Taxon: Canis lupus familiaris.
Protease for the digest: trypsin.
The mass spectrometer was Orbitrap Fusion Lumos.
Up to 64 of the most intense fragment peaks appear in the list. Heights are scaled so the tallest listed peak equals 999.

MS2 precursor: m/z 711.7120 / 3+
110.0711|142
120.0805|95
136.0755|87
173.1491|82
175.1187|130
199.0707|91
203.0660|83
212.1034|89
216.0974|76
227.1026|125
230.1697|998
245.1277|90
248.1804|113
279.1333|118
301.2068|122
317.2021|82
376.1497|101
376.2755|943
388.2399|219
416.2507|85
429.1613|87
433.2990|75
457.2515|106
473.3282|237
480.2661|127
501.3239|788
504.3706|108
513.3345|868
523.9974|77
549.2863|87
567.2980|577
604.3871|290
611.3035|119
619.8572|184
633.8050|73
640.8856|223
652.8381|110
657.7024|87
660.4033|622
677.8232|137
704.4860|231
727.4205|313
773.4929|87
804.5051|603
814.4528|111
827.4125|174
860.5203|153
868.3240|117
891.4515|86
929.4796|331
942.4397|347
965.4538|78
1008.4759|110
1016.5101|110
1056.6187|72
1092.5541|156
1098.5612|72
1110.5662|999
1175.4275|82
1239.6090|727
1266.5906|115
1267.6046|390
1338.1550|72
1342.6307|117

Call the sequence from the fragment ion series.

Taking the precursor at m/z 711.7120 with its charge of 3+, we get a neutral mass of 2132.114 Da.

We read the y series from the C-terminus, starting from water plus a proton (19.018):
y1 376.2755: +357.2577 = K(+229.16)
y2 513.3345: +137.0590 = H
y3 660.4033: +147.0688 = F
y4 773.4929: +113.0896 = L/I
y5 860.5203: +87.0274 = S
Gap between the last y ion and the whole peptide (MH+): 1272.60 = residues not identified by this step

b ions read from the N-terminal end; the starting point is a proton (1.007):
b1 301.2068: +300.1995 = A with the terminal +229.16
b2 388.2399: +87.0331 = S
b3 501.3239: +113.0840 = L/I
b5 727.4205: +226.0966 = perhaps E + P (order unknown)
b6 814.4528: +87.0323 = S
b7 929.4796: +115.0268 = D
b8 1016.5101: +87.0305 = S

Given the precursor mass, the b ion at 1016.5101 and the y ion at 860.5203 break bonds that are 257.10 apart: perhaps A + W, or E + Q (order unknown)

Result: [TMT6plex]-ASL<226.0966>SDS<257.10>SLFHK[TMT6plex], incomplete where a mass is shown. Mass does not tell L from I, so L stands for either.

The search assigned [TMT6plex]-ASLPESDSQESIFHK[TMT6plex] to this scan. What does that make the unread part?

226.0966: PE, 226.095 by calculation
257.10: QE, 257.101 by calculation
The peptide's calculated mass is 2132.116 Da.

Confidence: confident, 99%
Interpreted peaks: immonium H at 110.07 | immonium F at 120.08 | whole tag at 230.17 | b1 at 301.21 | y1 at 376.28 | b2 at 388.24 | internal PESD at 429.16 | a3 at 473.33 | b3 at 501.32 | y2 at 513.33 | y3 at 660.40 | b5 at 727.42 | y4 at 773.49 | b6 at 814.45 | y5 at 860.52 | b7 at 929.48 | b8 at 1016.51 | b11-H2O at 1342.63